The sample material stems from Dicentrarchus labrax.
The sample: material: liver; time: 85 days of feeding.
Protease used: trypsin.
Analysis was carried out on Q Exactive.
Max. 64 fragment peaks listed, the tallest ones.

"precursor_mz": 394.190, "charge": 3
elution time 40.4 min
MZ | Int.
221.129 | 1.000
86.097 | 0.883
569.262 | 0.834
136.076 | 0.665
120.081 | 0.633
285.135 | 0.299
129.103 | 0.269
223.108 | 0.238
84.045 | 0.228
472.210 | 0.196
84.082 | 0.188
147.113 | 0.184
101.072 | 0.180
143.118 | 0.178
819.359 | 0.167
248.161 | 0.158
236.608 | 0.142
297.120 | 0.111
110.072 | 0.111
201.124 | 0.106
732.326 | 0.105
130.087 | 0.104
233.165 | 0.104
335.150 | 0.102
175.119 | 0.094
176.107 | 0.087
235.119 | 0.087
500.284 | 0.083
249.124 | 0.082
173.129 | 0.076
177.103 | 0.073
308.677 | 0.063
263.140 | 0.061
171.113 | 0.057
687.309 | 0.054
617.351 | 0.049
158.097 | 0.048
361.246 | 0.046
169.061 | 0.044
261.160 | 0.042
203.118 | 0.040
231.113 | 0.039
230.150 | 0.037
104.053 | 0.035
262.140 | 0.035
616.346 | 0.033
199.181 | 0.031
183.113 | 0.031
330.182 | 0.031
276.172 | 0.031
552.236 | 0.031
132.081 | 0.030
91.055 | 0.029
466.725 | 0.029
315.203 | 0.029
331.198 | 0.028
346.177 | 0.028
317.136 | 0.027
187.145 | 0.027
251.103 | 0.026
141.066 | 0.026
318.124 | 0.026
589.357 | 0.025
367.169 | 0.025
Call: TFLSYPHC[Carbamidomethyl]R
Confidence in the match: 0.99
Alternatives: -
Elemental formula: C53H77N15O14S | Calculated mass: 1179.5495 Da | Explained intensity: 69% | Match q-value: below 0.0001 | Taxon: Dicentrarchus labrax | Residues the ladder does not order: T1-F2
Fragment assignments:
mz,ion
175.119,y1
335.150,y2
472.210,y3
236.608,y3^2
569.262,y4
285.135,y4^2
732.326,y5
819.359,y6
466.725,y7^2
249.124,b2
318.124,y2-NH3
552.236,y4-NH3
231.113,b2-H2O
221.129,a2
173.129,LS-CO internal
183.113,LS-H2O internal
201.124,LS internal
223.108,SY-CO internal
233.165,FL-CO internal
235.119,PH internal
251.103,SY internal
261.160,FL internal
86.097,L/I immonium
110.072,H immonium
120.081,F immonium
136.076,Y immonium